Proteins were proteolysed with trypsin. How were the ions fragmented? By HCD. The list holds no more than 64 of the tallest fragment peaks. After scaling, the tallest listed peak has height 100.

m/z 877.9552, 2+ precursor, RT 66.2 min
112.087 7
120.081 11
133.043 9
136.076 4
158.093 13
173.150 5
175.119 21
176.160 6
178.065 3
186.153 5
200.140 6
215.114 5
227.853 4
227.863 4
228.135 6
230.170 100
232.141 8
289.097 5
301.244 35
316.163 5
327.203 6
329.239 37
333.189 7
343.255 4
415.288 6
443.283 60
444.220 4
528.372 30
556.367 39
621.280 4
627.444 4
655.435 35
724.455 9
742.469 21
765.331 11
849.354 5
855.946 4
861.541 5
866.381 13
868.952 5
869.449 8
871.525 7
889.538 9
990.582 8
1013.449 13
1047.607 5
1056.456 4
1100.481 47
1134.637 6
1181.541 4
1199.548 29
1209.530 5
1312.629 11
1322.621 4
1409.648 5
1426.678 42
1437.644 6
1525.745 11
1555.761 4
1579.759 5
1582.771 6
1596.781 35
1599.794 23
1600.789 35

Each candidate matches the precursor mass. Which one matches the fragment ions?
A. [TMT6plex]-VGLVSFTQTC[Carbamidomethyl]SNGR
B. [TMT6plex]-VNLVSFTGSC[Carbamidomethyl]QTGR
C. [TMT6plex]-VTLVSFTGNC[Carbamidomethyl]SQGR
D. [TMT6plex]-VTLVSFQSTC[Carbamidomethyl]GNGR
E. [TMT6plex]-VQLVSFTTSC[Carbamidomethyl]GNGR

B = [TMT6plex]-VNLVSFTGSC[Carbamidomethyl]QTGR.

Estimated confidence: confident, 99%
Peaks accounted for:
112.087: R-NH3 immonium
120.081: F immonium
133.043: C(cam) immonium
158.093: y1-NH3
175.119: y1
200.140: int. NL-CO
215.114: y2-NH3
228.135: int. NL
230.170: cleaved tag
232.141: y2
289.097: int. C[Carbamidomethyl]Q
301.244: a1
316.163: y3-NH3
327.203: int. NLV
329.239: b1
333.189: y3
415.288: a2
443.283: b2
444.220: y4-NH3
528.372: a3
556.367: b3
621.280: y5
627.444: a4
655.435: b4
724.455: b5-H2O
742.469: b5
765.331: y7
849.354: y8-NH3
861.541: a6
866.381: y8
868.952: parent-H2O^2+
869.449: parent-NH3^2+
871.525: b6-H2O
889.538: b6
990.582: b7
1013.449: y9
1047.607: b8
1100.481: y10
1134.637: b9
1181.541: y11-H2O
1199.548: y11
1312.629: y12
1409.648: y13-NH3
1426.678: y13